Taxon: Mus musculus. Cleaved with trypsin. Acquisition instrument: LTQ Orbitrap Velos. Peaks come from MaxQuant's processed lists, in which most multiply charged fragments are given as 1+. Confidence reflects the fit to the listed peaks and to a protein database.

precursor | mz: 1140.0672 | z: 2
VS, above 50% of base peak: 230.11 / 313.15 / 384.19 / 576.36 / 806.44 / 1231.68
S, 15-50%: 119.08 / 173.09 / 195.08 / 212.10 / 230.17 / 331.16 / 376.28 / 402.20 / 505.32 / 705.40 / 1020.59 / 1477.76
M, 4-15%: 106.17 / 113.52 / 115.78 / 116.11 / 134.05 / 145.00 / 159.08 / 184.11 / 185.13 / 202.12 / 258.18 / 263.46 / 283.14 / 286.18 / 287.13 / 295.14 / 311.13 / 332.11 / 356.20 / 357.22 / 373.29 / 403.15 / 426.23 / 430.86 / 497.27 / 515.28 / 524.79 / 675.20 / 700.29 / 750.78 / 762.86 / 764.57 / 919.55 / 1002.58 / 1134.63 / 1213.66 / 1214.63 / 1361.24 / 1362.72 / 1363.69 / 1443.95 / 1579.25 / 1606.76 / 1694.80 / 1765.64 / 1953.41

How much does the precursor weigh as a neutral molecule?
The expression (m/z − 1.00728) × 2 evaluates to 2278.120 Da.

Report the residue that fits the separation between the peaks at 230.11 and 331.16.
Spacing 101.05 -> threonine (T), residue mass 101.05.

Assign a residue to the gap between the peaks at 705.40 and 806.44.
Here the gap is 101.04, a match for threonine (T) with its residue mass of 101.05.

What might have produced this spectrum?
TQTAIASEDMPNTLTEAEK[TMT6plex]
Match confidence: 0.99

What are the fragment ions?
m/z 159.08: internal-AS
m/z 173.09: internal-TA
m/z 185.13: internal-AI
m/z 202.12: a2
m/z 212.10: b2-18
m/z 230.11: b2
m/z 230.17: tag ion
m/z 286.18: internal-TAI
m/z 313.15: b3-18
m/z 331.16: b3
m/z 332.11: internal-SED
m/z 357.22: internal-TAIA
m/z 376.28: y1
m/z 384.19: b4-18
m/z 402.20: b4
m/z 403.15: internal-ASED
m/z 497.27: b5-18
m/z 505.32: y2
m/z 515.28: b5
m/z 576.36: y3
m/z 705.40: y4
m/z 806.44: y5
m/z 1020.59: y7
m/z 1134.63: y8
m/z 1213.66: y9-18
m/z 1231.68: y9
m/z 1362.72: y10

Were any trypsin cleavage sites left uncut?
Missed cleavages: none.